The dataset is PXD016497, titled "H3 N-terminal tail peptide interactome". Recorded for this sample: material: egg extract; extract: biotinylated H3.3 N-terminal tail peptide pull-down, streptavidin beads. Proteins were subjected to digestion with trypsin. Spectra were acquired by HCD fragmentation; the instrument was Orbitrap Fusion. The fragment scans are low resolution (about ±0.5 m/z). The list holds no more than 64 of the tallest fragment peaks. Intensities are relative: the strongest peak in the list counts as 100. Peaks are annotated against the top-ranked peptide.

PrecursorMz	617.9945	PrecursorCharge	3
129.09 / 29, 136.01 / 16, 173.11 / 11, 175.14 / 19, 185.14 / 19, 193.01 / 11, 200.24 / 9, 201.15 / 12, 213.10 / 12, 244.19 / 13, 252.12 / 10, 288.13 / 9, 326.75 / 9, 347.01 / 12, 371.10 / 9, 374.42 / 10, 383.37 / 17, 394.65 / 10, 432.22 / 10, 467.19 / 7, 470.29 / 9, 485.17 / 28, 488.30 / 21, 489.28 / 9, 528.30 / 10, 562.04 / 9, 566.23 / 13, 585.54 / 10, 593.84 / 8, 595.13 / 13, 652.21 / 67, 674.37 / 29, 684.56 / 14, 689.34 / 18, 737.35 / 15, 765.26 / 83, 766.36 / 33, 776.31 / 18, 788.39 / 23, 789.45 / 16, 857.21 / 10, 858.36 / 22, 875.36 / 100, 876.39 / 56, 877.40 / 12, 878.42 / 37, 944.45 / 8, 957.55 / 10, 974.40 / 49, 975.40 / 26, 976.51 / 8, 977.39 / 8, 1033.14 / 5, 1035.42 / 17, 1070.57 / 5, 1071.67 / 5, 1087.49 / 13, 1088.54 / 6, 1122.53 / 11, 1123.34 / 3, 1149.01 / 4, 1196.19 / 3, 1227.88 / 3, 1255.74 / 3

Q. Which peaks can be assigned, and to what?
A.
175.14  y1
288.13  y2
201.15  y3++
488.30  y4
674.37  y6
788.39  y7
394.65  y7++
875.36  y8
974.40  y9
1087.49  y10
252.12  b2
467.19  b4
595.13  b6
652.21  b7
326.75  b7++
765.26  b8
383.37  b8++
878.42  b9
470.29  y4-H2O
858.36  y8-NH3
1070.57  y10-NH3
737.35  a8
766.36  b8 M+1
876.39  y8 M+1
975.40  y9 M+1
1088.54  y10 M+1

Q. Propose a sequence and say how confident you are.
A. NHSQGAGIIVSNGESILR
Match confidence: confident

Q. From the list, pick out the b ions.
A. b2, b4, b6, b7, b8 and b9.